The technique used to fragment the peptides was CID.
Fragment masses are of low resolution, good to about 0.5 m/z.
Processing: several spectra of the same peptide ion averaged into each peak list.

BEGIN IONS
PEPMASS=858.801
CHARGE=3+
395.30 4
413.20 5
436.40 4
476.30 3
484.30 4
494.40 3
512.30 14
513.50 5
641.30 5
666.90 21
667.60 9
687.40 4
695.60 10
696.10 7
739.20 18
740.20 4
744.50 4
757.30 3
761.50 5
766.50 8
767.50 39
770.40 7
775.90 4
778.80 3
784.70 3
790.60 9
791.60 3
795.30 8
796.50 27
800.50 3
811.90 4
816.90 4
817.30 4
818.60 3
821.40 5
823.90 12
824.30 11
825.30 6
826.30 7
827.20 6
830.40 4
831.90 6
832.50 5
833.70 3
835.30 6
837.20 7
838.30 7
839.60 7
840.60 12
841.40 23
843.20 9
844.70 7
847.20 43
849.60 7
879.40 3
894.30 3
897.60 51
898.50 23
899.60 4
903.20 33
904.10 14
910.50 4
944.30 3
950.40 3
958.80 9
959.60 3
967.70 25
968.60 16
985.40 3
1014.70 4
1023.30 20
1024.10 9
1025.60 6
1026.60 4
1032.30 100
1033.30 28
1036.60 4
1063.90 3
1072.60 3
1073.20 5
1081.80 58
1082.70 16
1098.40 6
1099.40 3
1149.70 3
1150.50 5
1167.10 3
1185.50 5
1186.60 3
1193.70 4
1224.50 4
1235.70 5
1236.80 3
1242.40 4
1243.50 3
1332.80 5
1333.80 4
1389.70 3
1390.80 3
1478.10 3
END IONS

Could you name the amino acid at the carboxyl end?
Arginine (R)

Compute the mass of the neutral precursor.
Using (m/z − 1.00728) × 3, the mass is 2573.381 Da.

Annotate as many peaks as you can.
413.20 [b4], 512.30 [b5], 641.30 [b6], 666.90 [y12++], 687.40 [y6], 695.60 [y13++], 739.20 [y14++], 767.50 [y22+++], 770.40 [b7], 795.30 [y15++ or b24-NH3+++], 796.50 [y23+++], 800.50 [y7], 824.30 [y16++], 897.60 [y8], 898.50 [y8 isotope], 903.20 [y18++], 958.80 [y19-H2O++], 967.70 [y19++], 985.40 [b10], 1023.30 [y20-H2O++], 1025.60 [y9], 1026.60 [y9 isotope], 1032.30 [y20++], 1036.60 [b21++], 1081.80 [y21++], 1098.40 [b11], 1099.40 [b11 isotope], 1185.50 [b12], 1186.60 [b12 isotope], 1193.70 [y23++], 1332.80 [y12], 1333.80 [y12 isotope]

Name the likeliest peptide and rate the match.
  STSHVEETGGLSGPPLKPIALNTLR [very strong]

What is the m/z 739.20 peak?
The ion y14++ accounts for m/z 739.20: the last 14 residues (SGPPLKPIALNTLR), charge 2+.

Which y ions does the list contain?
y6, y7, y8, y9, y12, y13, y14, y16, y18, y19, y20, y21, y22 and y23.